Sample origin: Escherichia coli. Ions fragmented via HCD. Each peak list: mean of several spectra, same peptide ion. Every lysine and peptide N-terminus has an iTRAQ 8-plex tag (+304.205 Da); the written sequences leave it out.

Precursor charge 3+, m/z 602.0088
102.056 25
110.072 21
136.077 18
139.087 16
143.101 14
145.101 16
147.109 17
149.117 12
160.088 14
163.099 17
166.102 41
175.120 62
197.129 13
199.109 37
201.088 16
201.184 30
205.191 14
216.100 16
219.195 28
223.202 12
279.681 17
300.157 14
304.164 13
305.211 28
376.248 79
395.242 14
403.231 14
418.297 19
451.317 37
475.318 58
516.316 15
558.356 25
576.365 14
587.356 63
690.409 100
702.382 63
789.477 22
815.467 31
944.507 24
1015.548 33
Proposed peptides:
* AVTNVAELN(deam)ALVER, 0.99
Modifications: deamidation on N9
Chemical formula: C71[13C]7H134N21[15N]O26
Calculated mass: 1803.0045 Da
Source protein: Bifunctional aldehyde-alcohol dehydrogenase AdhE (adhE, P0A9Q7)
Organism: Escherichia coli
Order taken from the database: none
Labelled peaks:
175.12  y1 +R
304.16  y2 +E
403.23  y3 +V
516.32  y4 +L
587.36  y5 +A
702.38  y6 +N(deam)
815.47  y7 +L
944.51  y8 +E
1015.55  y9 +A
376.25  b1 +A
475.32  b2 +V
576.37  b3 +T
690.41  b4 +N
789.48  b5 +V
558.36  b3-H2O
201.09  int AE
216.10  int TN
300.16  int VAE
102.06  immonium E
305.21  cleaved tag